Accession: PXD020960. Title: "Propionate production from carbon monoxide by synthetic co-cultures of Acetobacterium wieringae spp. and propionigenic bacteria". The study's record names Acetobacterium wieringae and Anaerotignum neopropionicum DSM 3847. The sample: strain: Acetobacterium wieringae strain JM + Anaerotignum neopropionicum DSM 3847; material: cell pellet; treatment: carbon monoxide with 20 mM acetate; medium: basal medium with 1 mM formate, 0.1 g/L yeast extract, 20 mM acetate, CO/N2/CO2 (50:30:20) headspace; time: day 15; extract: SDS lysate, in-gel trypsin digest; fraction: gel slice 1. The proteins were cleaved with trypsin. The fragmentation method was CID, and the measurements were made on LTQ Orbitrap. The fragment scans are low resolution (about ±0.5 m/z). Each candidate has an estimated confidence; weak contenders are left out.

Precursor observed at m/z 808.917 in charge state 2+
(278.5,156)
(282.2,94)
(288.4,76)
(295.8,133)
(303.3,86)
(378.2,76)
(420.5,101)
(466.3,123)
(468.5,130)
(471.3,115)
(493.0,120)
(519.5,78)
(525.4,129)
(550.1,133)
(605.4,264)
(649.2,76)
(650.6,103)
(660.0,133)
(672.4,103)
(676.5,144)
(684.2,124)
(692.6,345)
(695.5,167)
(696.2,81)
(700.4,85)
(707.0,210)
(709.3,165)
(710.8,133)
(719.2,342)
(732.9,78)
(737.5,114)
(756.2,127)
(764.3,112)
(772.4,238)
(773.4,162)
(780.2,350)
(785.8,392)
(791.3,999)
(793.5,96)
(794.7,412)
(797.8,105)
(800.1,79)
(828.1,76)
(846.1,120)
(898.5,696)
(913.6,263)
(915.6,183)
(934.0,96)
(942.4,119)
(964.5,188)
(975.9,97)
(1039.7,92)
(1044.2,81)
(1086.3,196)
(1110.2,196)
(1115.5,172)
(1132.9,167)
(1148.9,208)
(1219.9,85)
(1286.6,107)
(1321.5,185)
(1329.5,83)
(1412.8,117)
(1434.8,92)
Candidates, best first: not identified